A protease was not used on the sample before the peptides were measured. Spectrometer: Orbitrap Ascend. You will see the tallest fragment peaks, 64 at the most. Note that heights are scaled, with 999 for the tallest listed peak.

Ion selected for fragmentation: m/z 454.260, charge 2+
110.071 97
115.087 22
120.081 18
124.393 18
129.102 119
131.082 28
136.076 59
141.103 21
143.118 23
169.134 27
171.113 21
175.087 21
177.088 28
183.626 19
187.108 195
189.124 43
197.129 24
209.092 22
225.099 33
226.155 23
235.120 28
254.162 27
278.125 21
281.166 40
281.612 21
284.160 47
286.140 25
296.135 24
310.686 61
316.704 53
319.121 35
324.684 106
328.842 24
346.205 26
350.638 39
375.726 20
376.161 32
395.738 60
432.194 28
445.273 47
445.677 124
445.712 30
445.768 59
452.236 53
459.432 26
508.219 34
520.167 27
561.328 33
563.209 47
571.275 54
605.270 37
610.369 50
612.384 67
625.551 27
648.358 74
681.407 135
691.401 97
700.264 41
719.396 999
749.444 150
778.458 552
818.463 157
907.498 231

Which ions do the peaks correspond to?
y2 +VA = 189.124 | y6 = 612.384 | y7 +H = 749.444 | b3 +SAH = 296.135 | b4 +R = 452.236 | b6 +PV = 648.358 | b6^2 = 324.684 | b7 +A = 719.396 | b8 +V = 818.463 | y2-H2O = 171.113 | b3-H2O = 278.125 | a2 = 131.082 | a7 = 691.401 | imm(H) = 110.071

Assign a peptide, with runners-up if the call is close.
SAHRPVAVA
P(correct): 0.99
Another precursor seems to contribute: KPAAVRPPA (2+), giving y2 = 187.108 | b2 = 226.155 | y3 = 284.160 | y6 = 610.369 | y7 = 681.407 | y8 = 778.458